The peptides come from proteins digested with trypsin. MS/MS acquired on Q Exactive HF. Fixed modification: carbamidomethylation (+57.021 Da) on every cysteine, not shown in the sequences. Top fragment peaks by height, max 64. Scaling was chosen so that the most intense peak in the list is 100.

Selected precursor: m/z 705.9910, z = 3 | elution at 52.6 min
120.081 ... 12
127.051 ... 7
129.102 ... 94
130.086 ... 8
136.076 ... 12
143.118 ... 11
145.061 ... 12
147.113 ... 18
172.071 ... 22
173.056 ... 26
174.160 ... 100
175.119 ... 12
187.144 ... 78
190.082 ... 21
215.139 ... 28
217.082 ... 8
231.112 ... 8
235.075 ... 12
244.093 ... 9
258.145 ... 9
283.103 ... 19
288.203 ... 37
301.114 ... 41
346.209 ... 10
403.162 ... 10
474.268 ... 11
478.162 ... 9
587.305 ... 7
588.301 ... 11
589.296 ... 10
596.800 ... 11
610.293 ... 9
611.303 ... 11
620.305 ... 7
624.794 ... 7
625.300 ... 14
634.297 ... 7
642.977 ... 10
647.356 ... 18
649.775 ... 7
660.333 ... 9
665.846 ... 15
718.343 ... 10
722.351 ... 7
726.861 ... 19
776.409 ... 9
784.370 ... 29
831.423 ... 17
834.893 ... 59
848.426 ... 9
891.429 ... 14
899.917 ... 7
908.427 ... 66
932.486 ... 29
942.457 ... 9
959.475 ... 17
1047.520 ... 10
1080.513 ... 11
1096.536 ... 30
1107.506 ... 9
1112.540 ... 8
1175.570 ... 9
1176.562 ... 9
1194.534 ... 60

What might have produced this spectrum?
DGQFTDDQLHQLEDQAQK - near certain, 99%

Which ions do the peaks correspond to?
immonium F 120.081
y1-18 129.102
y1-17 130.086
a2 145.061
y1 147.113
b2 173.056
y2-17 258.145
b3-18 283.103
b3 301.114
y3 346.209
y4 474.268
y5 589.296
y10-17^2 596.800
y11-18^2 660.333
y6 718.343
y12^2 726.861
y13^2 784.370
y7 831.423
y14^2 834.893
y15-17^2 899.917
y15^2 908.427
y8-17 942.457
y8 959.475
y9 1096.536

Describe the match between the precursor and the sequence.
The computed m/z is 705.9908; the error is therefore +0.3 ppm.

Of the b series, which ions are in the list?
b2 and b3.